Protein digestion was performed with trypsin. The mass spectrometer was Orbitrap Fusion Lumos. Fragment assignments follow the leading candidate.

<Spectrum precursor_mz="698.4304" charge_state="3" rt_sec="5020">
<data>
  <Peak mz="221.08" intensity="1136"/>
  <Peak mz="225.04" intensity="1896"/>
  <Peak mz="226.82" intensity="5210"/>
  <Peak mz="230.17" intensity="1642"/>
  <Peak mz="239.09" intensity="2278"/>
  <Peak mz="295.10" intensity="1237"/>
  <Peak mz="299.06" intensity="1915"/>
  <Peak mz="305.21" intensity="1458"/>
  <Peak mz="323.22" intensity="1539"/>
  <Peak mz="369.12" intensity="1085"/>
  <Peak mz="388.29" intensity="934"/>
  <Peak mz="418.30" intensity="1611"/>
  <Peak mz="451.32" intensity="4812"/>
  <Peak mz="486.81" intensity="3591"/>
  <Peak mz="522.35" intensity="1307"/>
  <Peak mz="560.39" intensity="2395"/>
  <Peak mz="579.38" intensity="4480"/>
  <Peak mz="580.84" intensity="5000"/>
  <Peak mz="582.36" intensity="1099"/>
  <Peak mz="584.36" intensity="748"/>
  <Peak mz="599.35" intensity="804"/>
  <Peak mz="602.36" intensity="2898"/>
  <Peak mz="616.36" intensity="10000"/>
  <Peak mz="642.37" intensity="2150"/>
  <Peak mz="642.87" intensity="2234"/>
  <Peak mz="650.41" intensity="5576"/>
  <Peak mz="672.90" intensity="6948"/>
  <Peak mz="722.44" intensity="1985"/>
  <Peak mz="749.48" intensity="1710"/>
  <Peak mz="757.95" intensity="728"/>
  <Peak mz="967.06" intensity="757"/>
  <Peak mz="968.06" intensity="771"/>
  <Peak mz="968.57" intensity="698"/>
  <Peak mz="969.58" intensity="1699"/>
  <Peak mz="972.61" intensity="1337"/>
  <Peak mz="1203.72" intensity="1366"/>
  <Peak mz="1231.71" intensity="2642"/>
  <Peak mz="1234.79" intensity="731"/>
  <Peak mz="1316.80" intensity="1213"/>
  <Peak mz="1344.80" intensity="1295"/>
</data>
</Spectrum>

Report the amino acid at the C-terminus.
K = lysine.

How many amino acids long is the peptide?
The peptide is 15 residues long.

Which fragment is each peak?
- y1 +K(tmtpro), 451.32
- y2 +A, 522.35
- y3 +G, 579.38
- y4 +A, 650.41
- y5 +V, 749.48
- b6, 972.61
- b6++, 486.81
- b8++ +MG, 580.84
- b9 +A, 1231.71
- b9++, 616.36
- b10 +L, 1344.80
- b10++, 672.90
- b11++ +V, 722.44
- b12++ +A, 757.95
- a9, 1203.72
- a10, 1316.80
- intact tag, 305.21

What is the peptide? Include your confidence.
(tmtpro)-RVLALDMGALVAGAK(tmtpro)
Assignment confidence: 99%

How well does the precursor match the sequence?
m/z calculated: 698.4302. Resulting error: +0.3 ppm.